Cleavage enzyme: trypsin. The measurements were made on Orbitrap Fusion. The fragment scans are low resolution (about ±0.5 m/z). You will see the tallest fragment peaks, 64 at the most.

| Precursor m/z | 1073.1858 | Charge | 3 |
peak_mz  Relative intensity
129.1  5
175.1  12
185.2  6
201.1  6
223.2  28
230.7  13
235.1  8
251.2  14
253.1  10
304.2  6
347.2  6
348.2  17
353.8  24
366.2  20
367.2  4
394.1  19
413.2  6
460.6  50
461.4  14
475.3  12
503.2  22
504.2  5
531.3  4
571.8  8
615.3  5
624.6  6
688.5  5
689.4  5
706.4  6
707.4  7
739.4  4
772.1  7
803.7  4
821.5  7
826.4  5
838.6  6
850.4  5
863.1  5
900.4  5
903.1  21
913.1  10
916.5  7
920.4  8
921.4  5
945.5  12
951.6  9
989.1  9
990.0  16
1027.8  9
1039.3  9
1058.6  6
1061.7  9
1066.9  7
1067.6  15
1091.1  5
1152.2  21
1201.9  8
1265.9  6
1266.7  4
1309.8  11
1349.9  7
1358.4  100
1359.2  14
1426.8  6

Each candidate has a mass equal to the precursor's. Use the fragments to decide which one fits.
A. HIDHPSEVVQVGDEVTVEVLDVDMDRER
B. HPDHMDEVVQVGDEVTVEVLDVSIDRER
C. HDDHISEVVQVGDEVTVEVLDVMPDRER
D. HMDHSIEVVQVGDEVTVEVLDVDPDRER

A - HIDHPSEVVQVGDEVTVEVLDVDMDRER. Matched fragment ions of the b and y series: 25 for A, 11 for B, 9 for C and 10 for D.

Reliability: 0.99
Interpreted peaks: 175.1 y1, 223.2 a2, 230.7 y3++, 251.2 b2, 304.2 y2, 348.2 b3-H2O, 353.8 y5++, 366.2 b3, 367.2 b3 isotope, 460.6 y7++, 475.3 a4, 503.2 b4, 504.2 b4 isotope, 571.8 b10++, 706.4 y5, 707.4 b13++, 772.1 b14++, 863.1 b16-H2O++, 903.1 y15++, 920.4 y7, 951.6 y16-H2O++ or y25+++, 989.1 y17++, 990.0 y26+++, 1027.8 y27+++, 1067.6 parent-H2O+++, 1152.2 y20++, 1201.9 y21++, 1309.8 y23++, 1358.4 y24++, 1426.8 y25++